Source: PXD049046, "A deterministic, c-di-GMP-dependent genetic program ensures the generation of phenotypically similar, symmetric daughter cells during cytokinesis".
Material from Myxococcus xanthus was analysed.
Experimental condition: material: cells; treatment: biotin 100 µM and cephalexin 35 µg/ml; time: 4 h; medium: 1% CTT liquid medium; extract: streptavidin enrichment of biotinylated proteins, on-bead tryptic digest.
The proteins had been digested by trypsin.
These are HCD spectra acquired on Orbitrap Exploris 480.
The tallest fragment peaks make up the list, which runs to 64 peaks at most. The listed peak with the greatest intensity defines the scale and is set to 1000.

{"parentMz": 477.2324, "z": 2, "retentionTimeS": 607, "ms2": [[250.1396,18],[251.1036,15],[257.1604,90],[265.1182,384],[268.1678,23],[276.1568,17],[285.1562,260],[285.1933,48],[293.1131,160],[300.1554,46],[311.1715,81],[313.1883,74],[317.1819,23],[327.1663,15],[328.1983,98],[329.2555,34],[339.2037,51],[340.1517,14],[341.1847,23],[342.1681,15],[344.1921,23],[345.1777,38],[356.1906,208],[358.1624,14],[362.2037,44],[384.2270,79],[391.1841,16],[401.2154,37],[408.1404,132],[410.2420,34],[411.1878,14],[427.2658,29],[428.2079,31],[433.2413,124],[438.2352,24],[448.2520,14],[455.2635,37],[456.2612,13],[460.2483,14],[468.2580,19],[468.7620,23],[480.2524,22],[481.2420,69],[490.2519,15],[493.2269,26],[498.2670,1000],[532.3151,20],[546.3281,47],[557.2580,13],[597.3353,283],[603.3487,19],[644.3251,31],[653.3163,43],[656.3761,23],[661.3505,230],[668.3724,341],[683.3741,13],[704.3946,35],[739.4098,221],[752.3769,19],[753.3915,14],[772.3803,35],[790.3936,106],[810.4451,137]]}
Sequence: NSVYVDEK
ID confidence: 90%
Mods: none
Molecular formula: C41H64N10O16
Calculated monoisotopic mass: 952.4502 Da
Precursor mass error: +0.1 ppm
Share of listed intensity explained: 2%
Bonds covered: 4 of 7
Source protein: NADP oxidoreductase (BHS09_10140, A0AAE6FYD9)
Position in protein: 161-168
Protein's organism: Myxococcus xanthus
Neutral mass: 952.450 Da
Ions assigned:
y2 276.1568
y3 391.1841
y4 490.2519
y5 653.3163
Likely co-fragmented peptide: AAAAAVPPER [z=2] - b4 285.1562, y3 401.2154, b6 455.2635, y4 498.2670, y5 597.3353, y6 668.3724, y7 739.4098, y8 810.4451